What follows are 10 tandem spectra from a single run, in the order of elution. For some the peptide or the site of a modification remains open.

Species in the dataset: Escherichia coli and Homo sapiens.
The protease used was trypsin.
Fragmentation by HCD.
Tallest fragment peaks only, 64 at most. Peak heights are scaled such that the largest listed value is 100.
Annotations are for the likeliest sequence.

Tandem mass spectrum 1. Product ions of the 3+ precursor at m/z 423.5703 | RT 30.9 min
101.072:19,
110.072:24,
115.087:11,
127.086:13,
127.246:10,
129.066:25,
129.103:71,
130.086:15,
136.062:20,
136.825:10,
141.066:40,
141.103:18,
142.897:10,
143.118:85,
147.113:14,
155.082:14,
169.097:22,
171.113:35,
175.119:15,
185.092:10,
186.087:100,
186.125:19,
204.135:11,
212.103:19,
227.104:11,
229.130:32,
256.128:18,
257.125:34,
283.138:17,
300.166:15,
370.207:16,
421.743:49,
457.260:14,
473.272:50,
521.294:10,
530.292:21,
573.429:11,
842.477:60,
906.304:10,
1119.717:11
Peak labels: 147.113 is y(1) +K, 473.272 is y(5), 842.477 is y(8) +PSK[Carbamidomethyl], 421.743 is y(8)^2+, 457.260 is y(9)^2+ +A, 521.294 is y(11)^2+ +GA, 171.113 is b(2) +VA, 129.103 is y(1)-H2O, 130.086 is y(1)-NH3, 143.118 is a(2), 186.087 is int AGG, 256.128 is int APS, 257.125 is int AGGA, 370.207 is int PSK[Carbamidomethyl]
Candidate sequences:
1) VAGGAAPSK[Carbamidomethyl]PASAK, 0.35

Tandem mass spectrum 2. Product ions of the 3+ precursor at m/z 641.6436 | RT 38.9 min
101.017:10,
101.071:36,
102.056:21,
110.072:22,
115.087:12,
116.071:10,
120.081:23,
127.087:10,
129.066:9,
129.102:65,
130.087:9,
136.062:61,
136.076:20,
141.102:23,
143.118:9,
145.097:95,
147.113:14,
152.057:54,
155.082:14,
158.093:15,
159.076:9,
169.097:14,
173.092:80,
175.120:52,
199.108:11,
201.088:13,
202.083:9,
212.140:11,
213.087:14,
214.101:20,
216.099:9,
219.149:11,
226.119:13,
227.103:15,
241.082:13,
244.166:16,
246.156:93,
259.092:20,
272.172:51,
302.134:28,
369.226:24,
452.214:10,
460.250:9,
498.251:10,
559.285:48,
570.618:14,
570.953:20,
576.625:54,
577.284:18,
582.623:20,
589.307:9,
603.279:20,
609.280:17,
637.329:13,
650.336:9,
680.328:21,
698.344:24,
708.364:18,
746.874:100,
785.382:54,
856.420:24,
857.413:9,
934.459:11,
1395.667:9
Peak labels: 175.120 is y(1) +R, 246.156 is y(2) +A, 559.285 is y(5) +PTD, 785.382 is y(7) +PE, 856.420 is y(8) +A, 698.344 is y(12)^2+, 746.874 is y(13)^2+ +P, 173.092 is b(2) +TA, 302.134 is b(3) +E, 158.093 is y(1)-NH3, 577.284 is y(10)-NH3^2+, 155.082 is b(2)-H2O, 145.097 is a(2), 141.102 is int AP-CO, 169.097 is int AP, 199.108 is int PT, 201.088 is int AE, 226.119 is int PQ, 227.103 is int EP, 241.082 is int EE-H2O, 259.092 is int EE, 452.214 is int EPPQ, 637.329 is int PPQEK[Carbamidomethyl], 708.364 is int PPQEK[Carbamidomethyl]A, 101.071 is immonium Q, 102.056 is immonium E
Candidate sequences:
1) TAEEPPQEK[Carbamidomethyl]APEPTDAR, 0.50
2) TAEEPPQE[Carbamidomethyl]KAPEPTDAR, 0.20
These differ only in where the modification sits.

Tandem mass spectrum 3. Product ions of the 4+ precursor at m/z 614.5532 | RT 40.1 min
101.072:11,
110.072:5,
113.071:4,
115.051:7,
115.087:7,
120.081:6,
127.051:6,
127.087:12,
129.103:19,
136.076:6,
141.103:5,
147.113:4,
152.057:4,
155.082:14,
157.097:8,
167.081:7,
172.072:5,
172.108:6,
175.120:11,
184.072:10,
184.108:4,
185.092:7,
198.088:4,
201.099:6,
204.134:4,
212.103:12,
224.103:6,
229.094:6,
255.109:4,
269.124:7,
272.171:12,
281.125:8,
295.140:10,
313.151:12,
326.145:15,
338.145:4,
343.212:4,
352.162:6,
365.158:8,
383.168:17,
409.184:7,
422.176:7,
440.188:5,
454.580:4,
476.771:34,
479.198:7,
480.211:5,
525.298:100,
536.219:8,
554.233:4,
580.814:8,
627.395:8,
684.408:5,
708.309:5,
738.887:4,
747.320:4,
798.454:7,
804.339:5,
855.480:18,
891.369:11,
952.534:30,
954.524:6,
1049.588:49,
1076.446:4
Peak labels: -
Candidate sequences: not identified

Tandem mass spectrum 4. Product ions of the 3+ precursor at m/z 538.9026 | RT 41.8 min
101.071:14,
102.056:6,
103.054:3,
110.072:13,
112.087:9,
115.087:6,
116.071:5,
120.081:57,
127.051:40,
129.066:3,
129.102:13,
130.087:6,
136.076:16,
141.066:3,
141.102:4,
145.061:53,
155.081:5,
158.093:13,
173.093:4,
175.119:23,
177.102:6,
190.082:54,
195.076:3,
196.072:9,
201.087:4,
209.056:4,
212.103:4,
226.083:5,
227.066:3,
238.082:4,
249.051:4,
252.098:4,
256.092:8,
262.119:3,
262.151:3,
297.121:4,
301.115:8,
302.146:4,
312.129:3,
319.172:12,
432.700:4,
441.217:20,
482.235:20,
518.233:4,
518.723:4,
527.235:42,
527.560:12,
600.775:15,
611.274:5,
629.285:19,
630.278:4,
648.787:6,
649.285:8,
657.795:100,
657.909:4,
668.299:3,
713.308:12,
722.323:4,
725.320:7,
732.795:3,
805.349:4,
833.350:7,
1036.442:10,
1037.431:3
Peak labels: 175.119 is y(1) +R, 262.151 is y(2) +S, 319.172 is y(3) +G, 482.235 is y(4) +Y, 611.274 is y(5) +E, 725.320 is y(6) +N, 441.217 is y(7)^2+ +R, 527.235 is y(9)^2+ +GD, 600.775 is y(10)^2+ +F, 629.285 is y(11)^2+ +G, 657.795 is y(12)^2+ +G, 301.115 is b(2) +[Carbamidomethyl]-DQ, 158.093 is y(1)-NH3, 302.146 is y(3)-NH3, 432.700 is y(7)-NH3^2+, 1036.442 is y(9)-NH3, 518.233 is y(9)-H2O^2+, 518.723 is y(9)-NH3^2+, 648.787 is y(12)-H2O^2+, 649.285 is y(12)-NH3^2+, 713.308 is y(13)-NH3^2+, 145.061 is a(1), 262.119 is int GGF, 101.071 is immonium Q, 102.056 is immonium E, 112.087 is immonium R-NH3, 120.081 is immonium F, 136.076 is immonium Y
Candidate sequences:
1) [Carbamidomethyl]-DQGGFGDRNEYGSR, 0.70

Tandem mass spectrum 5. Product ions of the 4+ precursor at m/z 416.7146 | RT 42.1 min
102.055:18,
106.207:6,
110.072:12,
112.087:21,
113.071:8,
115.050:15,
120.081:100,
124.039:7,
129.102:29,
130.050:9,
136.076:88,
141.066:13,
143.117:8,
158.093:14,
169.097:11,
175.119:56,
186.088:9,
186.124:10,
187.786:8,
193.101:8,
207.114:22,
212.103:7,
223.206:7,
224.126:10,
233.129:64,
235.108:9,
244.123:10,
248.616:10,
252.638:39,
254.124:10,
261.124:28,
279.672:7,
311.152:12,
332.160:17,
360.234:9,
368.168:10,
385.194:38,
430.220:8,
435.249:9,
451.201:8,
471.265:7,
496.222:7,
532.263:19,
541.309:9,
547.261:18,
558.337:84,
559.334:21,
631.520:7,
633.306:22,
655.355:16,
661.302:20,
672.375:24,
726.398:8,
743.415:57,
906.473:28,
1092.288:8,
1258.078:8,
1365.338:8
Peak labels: 175.119 is y(1) +R, 360.234 is y(2) +K[Carbamidomethyl], 558.337 is y(4) +PT, 279.672 is y(4)^2+, 672.375 is y(5) +N, 743.415 is y(6) +A, 906.473 is y(7) +Y, 115.050 is b(2) +GG, 385.194 is b(4) +NR, 193.101 is b(4)^2+, 532.263 is b(5) +F, 661.302 is b(6) +E, 158.093 is y(1)-NH3, 541.309 is y(4)-NH3, 655.355 is y(5)-NH3, 726.398 is y(6)-NH3, 368.168 is b(4)-NH3, 633.306 is a(6), 186.088 is int AN, 207.114 is int YA-CO, 212.103 is int NP, 233.129 is int PY-CO, 235.108 is int YA, 261.124 is int PY, 332.160 is int PYA, 547.261 is int NRFE, 102.055 is immonium E, 112.087 is immonium R-NH3, 120.081 is immonium F, 136.076 is immonium Y
Candidate sequences:
1) GGNRFEPYANPTK[Carbamidomethyl]R, 0.90
Chemical formula: C72H110N24O22; Source protein: Heterogeneous nuclear ribonucleoprotein M (HNRNPM, P52272); Protein's organism: Homo sapiens

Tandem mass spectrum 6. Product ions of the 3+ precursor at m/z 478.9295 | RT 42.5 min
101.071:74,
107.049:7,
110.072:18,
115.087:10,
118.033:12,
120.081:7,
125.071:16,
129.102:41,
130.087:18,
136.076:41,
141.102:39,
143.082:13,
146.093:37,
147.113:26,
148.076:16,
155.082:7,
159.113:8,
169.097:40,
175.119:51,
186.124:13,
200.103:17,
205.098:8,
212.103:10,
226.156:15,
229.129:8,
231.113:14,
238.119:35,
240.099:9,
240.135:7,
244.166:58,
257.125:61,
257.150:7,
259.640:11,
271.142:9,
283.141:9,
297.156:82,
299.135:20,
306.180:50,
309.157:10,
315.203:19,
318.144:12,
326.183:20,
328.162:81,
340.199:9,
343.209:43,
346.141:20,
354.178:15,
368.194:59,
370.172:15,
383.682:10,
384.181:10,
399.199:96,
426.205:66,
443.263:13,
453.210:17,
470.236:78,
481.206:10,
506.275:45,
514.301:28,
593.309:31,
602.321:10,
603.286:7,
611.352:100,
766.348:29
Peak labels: 147.113 is y(1) +K, 244.166 is y(2) +P, 315.203 is y(3) +A, 443.263 is y(4) +Q, 514.301 is y(5) +A, 611.352 is y(6) +P, 306.180 is y(6)^2+, 257.125 is b(2) +[Carbamidomethyl]-AQ, 328.162 is b(3) +A, 399.199 is b(4) +A, 470.236 is b(5) +A, 129.102 is y(1)-H2O, 130.087 is y(1)-NH3, 226.156 is y(2)-H2O, 240.099 is b(2)-NH3, 453.210 is b(5)-NH3, 101.071 is a(1), 229.129 is a(2), 115.087 is int AA-CO, 141.102 is int AP-CO, 143.082 is int AA, 169.097 is int AP, 200.103 is int QA, 240.135 is int AAP, 271.142 is int QAA, 297.156 is int PAQ, 368.194 is int PAQA
Candidate sequences:
1) [Carbamidomethyl]-AQAAAPASVPAQAPK, 0.75

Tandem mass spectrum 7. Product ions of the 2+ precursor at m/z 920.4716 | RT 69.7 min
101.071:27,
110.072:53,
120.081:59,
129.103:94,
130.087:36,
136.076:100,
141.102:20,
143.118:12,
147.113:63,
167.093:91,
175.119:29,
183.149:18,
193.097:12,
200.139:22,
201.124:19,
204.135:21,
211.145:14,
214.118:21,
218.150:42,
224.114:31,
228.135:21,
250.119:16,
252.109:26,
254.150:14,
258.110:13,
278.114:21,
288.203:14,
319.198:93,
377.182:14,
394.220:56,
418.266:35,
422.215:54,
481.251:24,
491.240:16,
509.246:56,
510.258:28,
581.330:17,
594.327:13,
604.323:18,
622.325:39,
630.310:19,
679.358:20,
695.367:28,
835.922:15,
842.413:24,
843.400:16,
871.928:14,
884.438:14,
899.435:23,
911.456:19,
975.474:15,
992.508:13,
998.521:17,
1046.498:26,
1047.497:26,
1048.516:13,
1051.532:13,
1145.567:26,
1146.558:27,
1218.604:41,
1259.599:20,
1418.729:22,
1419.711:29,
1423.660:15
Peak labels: 147.113 is y(1) +K, 218.150 is y(2) +A, 319.198 is y(3) +T, 418.266 is y(4) +V, 581.330 is y(5) +Y, 695.367 is y(6) +N, 998.521 is y(9) +GFV, 1218.604 is y(11) +GY, 1418.729 is y(13) +SL, 228.135 is b(2) +[Carbamidomethyl]-VA, 422.215 is b(4) +GH, 509.246 is b(5) +S, 622.325 is b(6) +L, 679.358 is b(7) +G, 842.413 is b(8) +Y, 899.435 is b(9) +G, 1046.498 is b(10) +F, 1145.567 is b(11) +V, 1259.599 is b(12) +N, 630.310 is b(12)^2+, 130.087 is y(1)-NH3, 201.124 is y(2)-NH3, 491.240 is b(5)-H2O, 604.323 is b(6)-H2O, 129.103 is a(1), 200.139 is a(2), 394.220 is a(4), 481.251 is a(5), 911.456 is prec-H2O^2+, 214.118 is int VN, 250.119 is int NY-CO, 278.114 is int NY, 377.182 is int VNY, 110.072 is immonium H, 120.081 is immonium F, 136.076 is immonium Y, 1047.497 is b(10) isotope
Candidate sequences:
1) [Carbamidomethyl]-VAGHSLGYGFVNYVTAK, 0.50
2) VAGH[Carbamidomethyl]SLGYGFVNYVTAK, 0.25
These differ only in where the modification sits.

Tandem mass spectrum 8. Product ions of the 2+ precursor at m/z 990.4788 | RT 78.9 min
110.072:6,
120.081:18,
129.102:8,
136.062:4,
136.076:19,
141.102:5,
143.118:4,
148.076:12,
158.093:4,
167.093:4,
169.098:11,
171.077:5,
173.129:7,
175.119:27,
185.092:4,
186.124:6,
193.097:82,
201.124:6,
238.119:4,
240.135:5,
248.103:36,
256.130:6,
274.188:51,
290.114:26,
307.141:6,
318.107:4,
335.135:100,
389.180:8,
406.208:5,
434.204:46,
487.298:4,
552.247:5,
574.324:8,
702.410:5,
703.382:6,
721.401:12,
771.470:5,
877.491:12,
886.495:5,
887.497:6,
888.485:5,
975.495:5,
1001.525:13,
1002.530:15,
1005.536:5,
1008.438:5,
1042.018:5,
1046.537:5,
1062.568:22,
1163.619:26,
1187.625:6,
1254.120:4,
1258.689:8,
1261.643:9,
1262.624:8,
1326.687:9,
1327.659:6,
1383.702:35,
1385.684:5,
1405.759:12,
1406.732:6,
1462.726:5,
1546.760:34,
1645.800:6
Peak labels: 175.119 is y(1) +R, 274.188 is y(2) +V, 487.298 is y(4) +NV, 574.324 is y(5) +S, 721.401 is y(6) +F, 877.491 is y(8) +GV, 1062.568 is y(10) +GQ, 1163.619 is y(11) +T, 1326.687 is y(12) +Y, 1383.702 is y(13) +G, 1546.760 is y(14) +Y, 335.135 is b(2) +[Carbamidomethyl]-YN, 434.204 is b(3) +V, 158.093 is y(1)-NH3, 703.382 is y(6)-H2O, 318.107 is b(2)-NH3, 193.097 is a(1), 307.141 is a(2), 406.208 is a(3), 120.081 is immonium F, 136.076 is immonium Y
Candidate sequences:
1) [Carbamidomethyl]-YNVYGYTGQGVFSNVVR, 0.70

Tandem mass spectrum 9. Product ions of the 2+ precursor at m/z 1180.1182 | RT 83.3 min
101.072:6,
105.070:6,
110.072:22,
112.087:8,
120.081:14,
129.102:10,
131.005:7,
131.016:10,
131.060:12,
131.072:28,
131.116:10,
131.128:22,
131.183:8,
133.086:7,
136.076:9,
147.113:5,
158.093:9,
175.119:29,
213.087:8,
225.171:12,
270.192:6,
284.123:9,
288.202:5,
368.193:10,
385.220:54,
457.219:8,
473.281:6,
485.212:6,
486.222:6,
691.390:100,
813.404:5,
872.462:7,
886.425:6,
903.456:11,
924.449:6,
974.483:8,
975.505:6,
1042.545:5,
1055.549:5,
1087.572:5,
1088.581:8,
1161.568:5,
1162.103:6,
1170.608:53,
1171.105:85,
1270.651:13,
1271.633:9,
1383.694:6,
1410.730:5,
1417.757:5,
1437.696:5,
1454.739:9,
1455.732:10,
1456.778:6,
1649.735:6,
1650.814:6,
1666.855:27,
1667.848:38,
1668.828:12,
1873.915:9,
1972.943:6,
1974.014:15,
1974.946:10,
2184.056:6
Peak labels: 175.119 is y(1) +R, 288.202 is y(2) +L, 473.281 is y(4) +QG, 691.390 is y(6) +AF, 903.456 is y(8) +PD, 1087.572 is y(10) +LA, 270.192 is b(2) +RI, 385.220 is b(3) +D, 1270.651 is b(11), 1454.739 is b(13) +LA, 1666.855 is b(15) +PD, 158.093 is y(1)-NH3, 886.425 is y(8)-NH3, 2184.056 is y(20)-NH3, 368.193 is b(3)-NH3, 924.449 is b(8)-NH3, 1170.608 is prec-NH3^2+, 213.087 is int PD, 284.123 is int APD, 101.072 is immonium Q, 112.087 is immonium R-NH3, 120.081 is immonium F, 1088.581 is y(10) isotope, 1171.105 is prec-NH3^2+ isotope, 1455.732 is b(13) isotope, 1667.848 is b(15) isotope
Candidate sequences:
1) RIDLSNNQISELAPDAFQGLR as its M+2 isotope, 0.75
2) RIDLSNN[Deamidated]QISELAPDAFQGLR as its M+1 isotope, 0.05
3) RIDLSN[Deamidated]NQISELAPDAFQGLR as its M+1 isotope, 0.05
The extra dalton could be deamidation or an isotope peak.
Source protein: Slit homolog 2 protein (SLIT2, O94813); Protein's organism: Homo sapiens

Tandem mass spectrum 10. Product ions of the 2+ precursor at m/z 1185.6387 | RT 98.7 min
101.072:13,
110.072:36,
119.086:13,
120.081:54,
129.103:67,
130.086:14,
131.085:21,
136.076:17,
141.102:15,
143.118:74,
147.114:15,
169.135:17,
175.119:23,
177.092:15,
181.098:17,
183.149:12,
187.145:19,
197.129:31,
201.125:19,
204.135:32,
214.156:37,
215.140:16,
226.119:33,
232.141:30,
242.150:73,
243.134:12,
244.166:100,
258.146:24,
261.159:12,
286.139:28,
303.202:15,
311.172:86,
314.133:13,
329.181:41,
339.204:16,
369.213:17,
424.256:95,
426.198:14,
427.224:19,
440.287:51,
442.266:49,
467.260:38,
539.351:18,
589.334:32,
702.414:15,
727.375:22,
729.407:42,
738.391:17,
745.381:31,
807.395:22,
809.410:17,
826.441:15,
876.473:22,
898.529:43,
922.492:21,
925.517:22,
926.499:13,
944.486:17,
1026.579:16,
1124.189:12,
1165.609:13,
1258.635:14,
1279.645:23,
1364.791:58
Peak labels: 147.114 is y(1) +K, 204.135 is y(2) +G, 729.407 is b(6), 826.441 is b(7) +P, 1026.579 is b(9) +SL, 129.103 is y(1)-H2O, 130.086 is y(1)-NH3, 809.410 is b(7)-NH3, 101.072 is immonium Q
Candidate sequences:
1) KLLDQMPSLEDLKELSPDLGK as its M+1 isotope, 0.45
2) TSPDAFVQIALQLAHFRDRGK, 0.15
More than one peptide fits the precursor and some of the fragments.